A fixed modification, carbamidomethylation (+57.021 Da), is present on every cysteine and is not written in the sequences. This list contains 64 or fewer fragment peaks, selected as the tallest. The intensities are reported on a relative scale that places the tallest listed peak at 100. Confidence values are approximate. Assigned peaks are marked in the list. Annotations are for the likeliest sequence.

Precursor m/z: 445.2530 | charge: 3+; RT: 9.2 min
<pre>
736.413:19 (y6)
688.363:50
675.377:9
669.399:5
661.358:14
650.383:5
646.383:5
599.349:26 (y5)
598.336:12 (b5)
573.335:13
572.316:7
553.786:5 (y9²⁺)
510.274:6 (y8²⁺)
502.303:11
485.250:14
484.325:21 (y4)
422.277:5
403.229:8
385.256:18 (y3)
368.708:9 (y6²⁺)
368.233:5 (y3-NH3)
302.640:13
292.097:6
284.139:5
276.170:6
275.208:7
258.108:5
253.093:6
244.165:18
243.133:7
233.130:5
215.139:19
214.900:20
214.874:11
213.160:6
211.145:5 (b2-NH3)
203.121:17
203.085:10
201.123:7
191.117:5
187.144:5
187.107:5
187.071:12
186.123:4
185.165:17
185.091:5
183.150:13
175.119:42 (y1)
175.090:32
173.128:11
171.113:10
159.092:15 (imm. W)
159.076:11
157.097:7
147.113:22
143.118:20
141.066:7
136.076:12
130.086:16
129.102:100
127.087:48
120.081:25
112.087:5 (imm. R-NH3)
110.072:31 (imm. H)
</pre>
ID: KVSPWHDVPLR [99%]
PTMs: none
Formula: C62H96N18O15
Calculated mass: 1332.7303 Da
Precursor error: +5.2 ppm
Explained intensity: 24%
Cleavages seen: 7 of 10
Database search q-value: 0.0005
Protein's organism: Brachypodium distachyon
Measured neutral mass: 1332.737 Da
Stretches of unproven order: K1-V2, P4-W5, P9-L10

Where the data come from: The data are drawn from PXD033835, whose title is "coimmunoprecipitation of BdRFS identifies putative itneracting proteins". The sample was sourced from Brachypodium distachyon. Co-IP eluates run briefly on 12.5% SDS-PAGE, excised as single band, reduced, alkylated, in-gel trypsin digested; nanoLC on C18 PepMap 25 cm, 30 min gradient; Q Exactive HF-X top-15 DDA with HCD. Protein cleavage by trypsin. Method used for fragmentation: HCD.